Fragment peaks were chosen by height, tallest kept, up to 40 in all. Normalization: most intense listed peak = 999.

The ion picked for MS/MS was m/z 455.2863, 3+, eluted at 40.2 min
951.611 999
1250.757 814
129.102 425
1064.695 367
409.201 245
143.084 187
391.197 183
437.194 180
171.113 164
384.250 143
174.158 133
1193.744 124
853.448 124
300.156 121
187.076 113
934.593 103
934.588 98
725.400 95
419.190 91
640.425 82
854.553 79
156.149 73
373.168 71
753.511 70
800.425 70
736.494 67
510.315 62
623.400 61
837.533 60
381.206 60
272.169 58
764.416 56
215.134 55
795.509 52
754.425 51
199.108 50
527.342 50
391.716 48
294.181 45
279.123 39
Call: IGELPTLIVRPR
P(correct): 0.98
Chemical formula: C62H110N18O16; Theoretical neutral mass: 1362.8347 Da; Precursor mass error: +1.7 ppm; Explained intensity: 55%; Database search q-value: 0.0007
Peak annotations: b2 171.113; internal PT 199.108; y2 272.169; b3 300.156; y4-NH3 510.315; y4 527.342; y5-NH3 623.400; y5 640.425; y6 753.511; y7-NH3 837.533; y7 854.553; y8-NH3 934.588; y8 951.611; y9 1064.695; y10 1193.744; y11 1250.757

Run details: enzyme=trypsin.